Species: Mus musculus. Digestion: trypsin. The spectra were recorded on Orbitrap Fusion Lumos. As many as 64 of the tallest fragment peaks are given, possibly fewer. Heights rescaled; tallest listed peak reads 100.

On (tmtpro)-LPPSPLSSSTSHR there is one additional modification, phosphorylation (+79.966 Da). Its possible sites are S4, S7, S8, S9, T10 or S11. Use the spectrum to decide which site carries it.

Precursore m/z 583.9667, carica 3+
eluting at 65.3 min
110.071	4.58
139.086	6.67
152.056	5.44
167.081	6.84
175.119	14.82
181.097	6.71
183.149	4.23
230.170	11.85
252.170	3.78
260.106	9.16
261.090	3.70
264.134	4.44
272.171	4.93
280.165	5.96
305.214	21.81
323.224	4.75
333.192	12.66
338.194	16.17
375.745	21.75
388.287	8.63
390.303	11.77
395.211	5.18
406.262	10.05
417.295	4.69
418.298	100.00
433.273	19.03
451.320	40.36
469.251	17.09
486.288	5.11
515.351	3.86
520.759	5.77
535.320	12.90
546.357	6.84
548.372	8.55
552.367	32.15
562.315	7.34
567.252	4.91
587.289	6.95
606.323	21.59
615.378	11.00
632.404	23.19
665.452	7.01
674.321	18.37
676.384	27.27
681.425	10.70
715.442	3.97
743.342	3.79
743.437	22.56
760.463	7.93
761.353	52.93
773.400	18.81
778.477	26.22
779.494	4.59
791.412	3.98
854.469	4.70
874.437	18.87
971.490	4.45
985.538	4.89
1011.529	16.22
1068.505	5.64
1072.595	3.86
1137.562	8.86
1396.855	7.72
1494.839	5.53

When tested against y7 at 761.353, y8 at 874.437 and y9 at 971.490, the placement at S4 holds and the placement at S7 does not. The site that agrees with y6 at 674.321, y7 at 761.353 and y8 at 874.437 is S4 and not S8. What is seen for y6 at 674.321, y7 at 761.353 and y8 at 874.437 fits S4 and does not fit S9. The modification is assigned to S4: (tmtpro)-LPPS(ph)PLSSSTSHR.

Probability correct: 0.99
Fragment annotation: imm(H) (110.07); y1 (175.12); tag ion (305.21); a1 (390.30); b1 (418.30); b2 (515.35); y10-H3PO4^2+ (520.76); y5 (587.29); y6 (674.32); b4-H3PO4 (681.43); y7-H2O (743.34); y7 (761.35); b5-H3PO4 (778.48); y8 (874.44); y9 (971.49); y11-H3PO4 (1137.56)